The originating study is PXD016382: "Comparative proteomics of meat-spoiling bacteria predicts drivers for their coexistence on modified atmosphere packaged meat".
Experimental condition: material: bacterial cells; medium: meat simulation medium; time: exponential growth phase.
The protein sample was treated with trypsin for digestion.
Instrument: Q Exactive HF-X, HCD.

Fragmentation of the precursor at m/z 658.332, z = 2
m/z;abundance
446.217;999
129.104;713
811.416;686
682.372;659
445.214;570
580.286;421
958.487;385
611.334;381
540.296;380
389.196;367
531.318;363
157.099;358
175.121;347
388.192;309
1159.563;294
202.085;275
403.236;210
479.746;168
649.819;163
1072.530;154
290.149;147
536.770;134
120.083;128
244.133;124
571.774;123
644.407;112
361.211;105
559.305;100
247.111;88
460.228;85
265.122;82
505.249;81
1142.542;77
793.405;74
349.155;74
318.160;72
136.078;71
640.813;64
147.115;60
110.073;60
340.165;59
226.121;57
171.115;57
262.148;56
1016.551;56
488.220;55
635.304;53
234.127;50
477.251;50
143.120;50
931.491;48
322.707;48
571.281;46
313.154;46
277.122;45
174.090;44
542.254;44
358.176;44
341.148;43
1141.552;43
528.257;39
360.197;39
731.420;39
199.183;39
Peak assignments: a2 at 129.104, y7 at 811.416, y6 at 682.372, y10++ at 580.286, y8 at 958.487, y5 at 611.334, y4 at 540.296, b2 at 157.099, y1 at 175.121, y10 at 1159.563, int SN at 202.085, y3 at 403.236, y8++ at 479.746, prec-NH3++ at 649.819, y9 at 1072.530, y2 at 290.149, y9++ at 536.770, Imm-F at 120.083, b3 at 244.133, y10-NH3++ at 571.774, b5 at 505.249, y10-NH3 at 1142.542, y7-H2O at 793.405, int SNF at 349.155, Imm-H at 110.073, b4-H2O at 340.165, b3-H2O at 226.121, b5-NH3 at 488.220, a5 at 477.251, y10-H2O++ at 571.281, int FE at 277.122, int SN-CO at 174.090, b4 at 358.176, b4-NH3 at 341.148, y10-H2O at 1141.552, y9-NH3++ at 528.257
Candidate peptides:
1) GVSNFEAAHLDR [secure, 99%]
Mods: none
Elemental formula: C56H86N18O19
Theoretical neutral mass: 1314.6317 Da
Share of listed intensity explained: 64%
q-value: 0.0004
Source protein: Aldo/keto reductase (C122C_1179, A0A9Q3SVG5)
Protein positions: 140-151
Taxon: Leuconostoc gasicomitatum